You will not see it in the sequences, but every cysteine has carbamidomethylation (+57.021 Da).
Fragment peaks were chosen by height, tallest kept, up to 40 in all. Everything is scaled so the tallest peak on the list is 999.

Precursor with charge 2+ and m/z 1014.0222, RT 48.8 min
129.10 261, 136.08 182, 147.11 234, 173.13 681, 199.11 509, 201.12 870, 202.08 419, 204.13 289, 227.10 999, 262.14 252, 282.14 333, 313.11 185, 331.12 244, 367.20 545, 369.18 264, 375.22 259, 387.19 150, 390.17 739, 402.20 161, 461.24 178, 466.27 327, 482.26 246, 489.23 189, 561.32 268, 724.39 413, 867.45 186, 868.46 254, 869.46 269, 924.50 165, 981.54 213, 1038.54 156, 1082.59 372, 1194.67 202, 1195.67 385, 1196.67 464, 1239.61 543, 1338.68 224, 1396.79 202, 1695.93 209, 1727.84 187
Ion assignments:
m/z 147.11: y1 +K
m/z 262.14: y2 +D
m/z 375.22: y3 +L
m/z 561.32: y5 +SV
m/z 724.39: y6 +Y
m/z 924.50: y8 +SI
m/z 1038.54: y9 +N
m/z 1239.61: y11 +SN
m/z 1338.68: y12 +V
m/z 1727.84: y15 +PEY
m/z 201.12: b2 +SI
m/z 129.10: y1-H2O
m/z 173.13: a2
m/z 390.17: int. PEY
m/z 489.23: int. VPEY
m/z 136.08: imm. Y
First choice: SIVPEYVSNNSIYSVLDK
Certainty: high
Modified residues: none
Bond coverage: 11 of 17
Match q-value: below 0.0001
Observed mass: 2026.030 Da
Order not fixed by the main ion series: S1-I2, P4-Y6, S8-N9, S11-I12, S14-V15
Further peaks fit a co-eluting peptide: NSEPTTSILTITSNVVYGK, charge 2, m/z 1012.53; its peaks: b2 202.08, y2 204.13, b3 331.12, y3 367.20, y4 466.27, y8 867.45, y11 1194.67

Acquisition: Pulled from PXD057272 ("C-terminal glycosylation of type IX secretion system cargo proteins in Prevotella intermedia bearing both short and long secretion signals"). Sample source (organism): Prevotella intermedia ATCC 25611 = DSM 20706. Recorded for this sample: strain: ATCC 25611; medium: brain-heart infusion and tryptic soy broth with hemin, vitamin K and cysteine; time: 24 h growth. The sample was digested using trypsin. Instrument: Orbitrap Fusion Lumos.